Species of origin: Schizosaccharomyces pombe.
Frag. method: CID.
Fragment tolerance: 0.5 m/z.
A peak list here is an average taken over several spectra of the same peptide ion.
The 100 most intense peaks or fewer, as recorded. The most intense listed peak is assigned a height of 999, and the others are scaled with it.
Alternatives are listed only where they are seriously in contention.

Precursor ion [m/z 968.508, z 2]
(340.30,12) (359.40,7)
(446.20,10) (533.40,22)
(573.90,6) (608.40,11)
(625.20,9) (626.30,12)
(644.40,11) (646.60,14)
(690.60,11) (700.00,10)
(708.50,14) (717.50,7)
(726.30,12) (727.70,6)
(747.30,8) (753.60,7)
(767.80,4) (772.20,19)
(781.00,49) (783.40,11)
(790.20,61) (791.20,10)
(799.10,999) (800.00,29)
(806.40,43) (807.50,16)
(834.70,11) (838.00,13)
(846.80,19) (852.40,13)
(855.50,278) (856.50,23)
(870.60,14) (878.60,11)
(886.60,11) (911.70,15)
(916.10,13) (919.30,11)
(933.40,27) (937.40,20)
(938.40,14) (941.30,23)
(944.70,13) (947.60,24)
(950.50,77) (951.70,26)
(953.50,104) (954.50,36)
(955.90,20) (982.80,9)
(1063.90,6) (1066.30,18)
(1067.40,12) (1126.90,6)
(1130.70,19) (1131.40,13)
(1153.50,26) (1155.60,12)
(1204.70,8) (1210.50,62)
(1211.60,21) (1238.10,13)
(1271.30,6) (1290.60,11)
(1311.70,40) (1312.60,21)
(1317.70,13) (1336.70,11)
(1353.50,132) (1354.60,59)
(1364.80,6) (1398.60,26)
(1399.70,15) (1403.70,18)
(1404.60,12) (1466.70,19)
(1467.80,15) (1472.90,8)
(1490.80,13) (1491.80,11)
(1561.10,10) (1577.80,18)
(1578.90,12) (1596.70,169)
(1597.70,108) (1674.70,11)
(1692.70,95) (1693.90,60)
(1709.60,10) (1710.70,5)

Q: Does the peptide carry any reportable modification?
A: Yes, the peptide is modified: carbamidomethylation on C12.

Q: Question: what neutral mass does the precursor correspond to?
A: It comes to 1935.001 Da, via (m/z − 1.00728) × 2.

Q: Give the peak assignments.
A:
ion	m/z
y_5	533.40
y_15 2+	799.10
y_7	806.40
y_7 13C	807.50
y_16 2+	855.50
y_8	953.50
y_8 13C	954.50
y_10	1153.50
y_11	1210.50
y_11 13C	1211.60
y_12	1311.70
y_12 13C	1312.60
y_13	1398.60
y_13 13C	1399.70
y_15	1596.70
y_15 13C	1597.70
b_16 or y_16-NH3	1692.70

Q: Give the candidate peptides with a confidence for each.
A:
#1 IIIPTSTGSIFC(+57.02)LSSDPK: near certain

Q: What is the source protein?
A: ER membrane protein complex subunit 1 (emc1, O13981), residues 437 to 454.

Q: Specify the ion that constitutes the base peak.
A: It is y_15 2+ at m/z 799.10: the last 15 residues (PTSTGSIFCLSSDPK), charge 2+.

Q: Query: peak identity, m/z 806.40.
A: The signal at m/z 806.40 corresponds to y_7, namely the last 7 residues (CLSSDPK), charge 1+.